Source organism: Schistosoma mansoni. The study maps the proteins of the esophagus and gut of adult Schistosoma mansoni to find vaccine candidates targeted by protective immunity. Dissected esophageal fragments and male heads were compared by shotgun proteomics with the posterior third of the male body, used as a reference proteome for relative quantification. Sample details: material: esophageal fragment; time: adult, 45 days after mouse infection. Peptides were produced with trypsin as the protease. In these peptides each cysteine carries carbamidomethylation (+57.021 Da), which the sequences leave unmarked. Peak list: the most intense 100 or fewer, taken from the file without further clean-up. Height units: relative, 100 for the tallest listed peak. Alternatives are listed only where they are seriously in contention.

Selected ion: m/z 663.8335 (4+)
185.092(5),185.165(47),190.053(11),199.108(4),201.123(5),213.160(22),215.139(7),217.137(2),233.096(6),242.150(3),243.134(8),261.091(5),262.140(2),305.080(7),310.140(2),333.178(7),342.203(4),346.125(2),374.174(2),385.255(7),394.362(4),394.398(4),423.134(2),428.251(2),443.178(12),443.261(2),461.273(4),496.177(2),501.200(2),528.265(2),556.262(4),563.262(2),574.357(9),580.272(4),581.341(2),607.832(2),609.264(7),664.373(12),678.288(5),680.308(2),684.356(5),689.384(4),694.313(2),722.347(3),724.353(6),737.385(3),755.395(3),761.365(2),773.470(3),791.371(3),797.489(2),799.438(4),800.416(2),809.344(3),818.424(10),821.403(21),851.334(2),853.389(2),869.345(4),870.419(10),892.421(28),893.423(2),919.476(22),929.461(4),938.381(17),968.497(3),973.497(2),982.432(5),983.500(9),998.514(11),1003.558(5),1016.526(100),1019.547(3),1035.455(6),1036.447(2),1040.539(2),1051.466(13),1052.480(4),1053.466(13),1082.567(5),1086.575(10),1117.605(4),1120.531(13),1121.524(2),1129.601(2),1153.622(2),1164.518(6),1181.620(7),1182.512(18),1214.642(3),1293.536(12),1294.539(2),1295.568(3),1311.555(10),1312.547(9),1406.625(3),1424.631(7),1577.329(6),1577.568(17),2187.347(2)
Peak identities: y2 (262.140), y3 (333.178), y4 (461.273), y5 (574.357), y6 (689.384), y7 (818.424), y8 (919.476), y9 (1016.526), y10 (1129.601), b2 (213.160), b3 (342.203), y4-H2O (443.261), y7-H2O (800.416), y9-H2O (998.514), a2 (185.165), internal-TED (346.125), internal-LEM (374.174), internal-DLKA (428.251), internal-PTED (443.178), internal-DNEH (496.177), internal-PTEDL (556.262), internal-PTEDLK (684.356)
Call: VLEMIDNEHLAEEIPTEDLKADK
Reliability: near certain, 99%
Molecular formula: C114H186N28O42S
Theoretical neutral mass: 2651.3000 Da
Matched intensity: 38%
Bond coverage: 11 of 22
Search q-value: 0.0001
Measured neutral mass: 2651.305 Da
Order not shown by the fragments: V1-L2, M4-E13, D22-K23